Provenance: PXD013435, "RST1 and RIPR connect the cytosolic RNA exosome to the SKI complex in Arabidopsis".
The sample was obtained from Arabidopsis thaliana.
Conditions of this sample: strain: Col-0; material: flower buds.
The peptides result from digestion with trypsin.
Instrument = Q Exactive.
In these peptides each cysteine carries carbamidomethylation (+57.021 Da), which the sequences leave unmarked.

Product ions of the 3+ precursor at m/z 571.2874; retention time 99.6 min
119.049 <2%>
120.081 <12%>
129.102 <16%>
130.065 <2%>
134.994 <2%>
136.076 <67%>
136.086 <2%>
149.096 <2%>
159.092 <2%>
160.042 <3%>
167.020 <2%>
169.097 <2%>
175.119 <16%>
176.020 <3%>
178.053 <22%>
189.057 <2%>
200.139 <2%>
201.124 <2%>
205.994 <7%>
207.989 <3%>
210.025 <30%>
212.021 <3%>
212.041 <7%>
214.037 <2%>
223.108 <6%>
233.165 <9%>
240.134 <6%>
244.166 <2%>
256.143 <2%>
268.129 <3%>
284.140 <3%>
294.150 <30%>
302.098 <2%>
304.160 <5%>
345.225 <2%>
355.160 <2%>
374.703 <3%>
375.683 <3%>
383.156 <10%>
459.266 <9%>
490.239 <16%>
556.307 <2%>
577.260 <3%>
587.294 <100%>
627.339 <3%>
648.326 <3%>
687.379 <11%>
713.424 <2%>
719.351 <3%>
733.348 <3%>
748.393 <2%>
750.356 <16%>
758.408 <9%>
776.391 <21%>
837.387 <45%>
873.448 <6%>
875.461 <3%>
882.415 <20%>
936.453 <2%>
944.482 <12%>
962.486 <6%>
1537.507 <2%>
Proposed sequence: AKLQDGYVSYPWER
Estimated probability: 0.99
Modifications: none; Calculated mass: 1710.8366 Da; Precursor error: +2.2 ppm; Observed mass: 1710.840 Da
Peak assignments: 136.076 immonium Y, 159.092 immonium W, 175.119 y1, 200.139 b2, 256.143 PW-CO internal, 284.140 PW internal, 294.150 y4²⁺, 304.160 y2, 375.683 y5²⁺, 490.239 y3, 556.307 b5, 587.294 y4, 748.393 a7, 750.356 y5, 776.391 b7, 837.387 y6, 875.461 b8, 936.453 y7, 944.482 b9-H2O, 962.486 b9